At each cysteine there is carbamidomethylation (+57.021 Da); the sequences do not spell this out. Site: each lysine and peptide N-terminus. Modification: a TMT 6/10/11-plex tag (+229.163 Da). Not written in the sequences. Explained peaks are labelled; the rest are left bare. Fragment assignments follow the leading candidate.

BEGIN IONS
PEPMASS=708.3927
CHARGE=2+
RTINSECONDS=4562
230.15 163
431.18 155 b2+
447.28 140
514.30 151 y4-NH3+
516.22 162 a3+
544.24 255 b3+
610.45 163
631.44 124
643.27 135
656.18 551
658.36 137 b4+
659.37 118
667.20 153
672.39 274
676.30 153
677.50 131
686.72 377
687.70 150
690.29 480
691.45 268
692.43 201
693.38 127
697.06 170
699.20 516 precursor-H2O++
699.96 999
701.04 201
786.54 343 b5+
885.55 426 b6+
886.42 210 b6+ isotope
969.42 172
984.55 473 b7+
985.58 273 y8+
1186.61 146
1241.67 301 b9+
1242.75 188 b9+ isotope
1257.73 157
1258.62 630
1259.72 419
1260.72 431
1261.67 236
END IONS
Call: SNLNQVVQER, 99%
Modified residues: only the fixed ones | Calculated mass: 1414.7731 Da | Backbone bonds with an ion: 7 of 9 | Organism: Homo sapiens | Observed mass: 1414.771 Da

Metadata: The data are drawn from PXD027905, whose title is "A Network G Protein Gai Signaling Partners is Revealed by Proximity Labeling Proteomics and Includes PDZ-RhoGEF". The biological source of the sample is Homo sapiens. Digestion protease: trypsin. Mass spectrometer Orbitrap Fusion, fragmentation CID. Fragment tolerance: 0.5 m/z.